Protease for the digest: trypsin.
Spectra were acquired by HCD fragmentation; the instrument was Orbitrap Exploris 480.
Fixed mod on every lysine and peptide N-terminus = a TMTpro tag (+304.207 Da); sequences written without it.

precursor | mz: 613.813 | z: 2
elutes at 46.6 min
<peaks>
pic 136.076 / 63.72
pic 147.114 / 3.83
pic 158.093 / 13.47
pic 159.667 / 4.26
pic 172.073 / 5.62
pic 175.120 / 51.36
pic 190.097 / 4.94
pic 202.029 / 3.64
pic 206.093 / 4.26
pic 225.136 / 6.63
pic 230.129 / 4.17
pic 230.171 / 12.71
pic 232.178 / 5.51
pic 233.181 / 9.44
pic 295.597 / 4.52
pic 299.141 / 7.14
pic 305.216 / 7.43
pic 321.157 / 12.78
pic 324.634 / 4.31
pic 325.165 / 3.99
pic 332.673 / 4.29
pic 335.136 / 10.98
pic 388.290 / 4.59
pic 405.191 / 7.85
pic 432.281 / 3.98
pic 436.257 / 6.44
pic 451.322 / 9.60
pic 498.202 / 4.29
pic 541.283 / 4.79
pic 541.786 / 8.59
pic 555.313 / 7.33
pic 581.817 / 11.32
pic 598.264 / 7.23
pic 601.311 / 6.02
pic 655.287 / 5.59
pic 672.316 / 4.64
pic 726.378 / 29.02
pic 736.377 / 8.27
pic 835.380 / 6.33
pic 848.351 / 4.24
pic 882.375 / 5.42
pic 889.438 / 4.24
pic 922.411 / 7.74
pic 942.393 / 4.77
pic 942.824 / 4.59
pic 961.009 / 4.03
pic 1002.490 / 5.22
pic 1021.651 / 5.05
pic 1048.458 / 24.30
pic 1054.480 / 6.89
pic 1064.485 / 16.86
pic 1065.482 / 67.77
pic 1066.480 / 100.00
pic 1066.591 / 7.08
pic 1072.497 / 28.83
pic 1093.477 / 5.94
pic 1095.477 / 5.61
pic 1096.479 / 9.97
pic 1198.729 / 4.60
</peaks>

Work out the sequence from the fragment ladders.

Precursor (2+) at m/z 613.813: neutral mass 1225.611 Da.

Beginning at water plus a proton (19.018), read the y ions from the C-terminus:
y1 175.120: +156.102 = R
y ion 672.316: +497.196 = residues not identified by this step
y ion 835.380: +163.064 = Y
Subtracting the last y ion from MH+: 391.24 = S with the terminal +304.21

b series, N-terminal end first, starting from the mass of a proton (1.007):
b2 555.313: +554.306 = tentatively S + Y, after taking off the terminal +304.21, order unknown
b4 726.378: +171.065 = tentatively G + N, order unknown
b5 889.438: +163.060 = Y
From the last b ion to the whole peptide (MH+ - H2O): 319.17 = tentatively R + Y, order unknown

Joining the ladders at b 889.438 and y 175.120: 163.07 = Y

These steps get as far as SY<gap 171.065>YYR, leaving the gaps open.

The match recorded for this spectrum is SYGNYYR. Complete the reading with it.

GN weighs 171.064, for the gap of 171.065.
Whole peptide: calculated 1225.605 Da, measured 1225.611.

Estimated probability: 95%
Fragment matches: 136.076 immonium Y; 158.093 y1-NH3; 175.120 y1; 305.216 cleaved tag; 321.157 y2-NH3; 335.136 int YGN; 498.202 int YGNY; 555.313 b2; 598.264 y4-NH3; 655.287 y5-NH3; 672.316 y5; 726.378 b4; 835.380 y6; 889.438 b5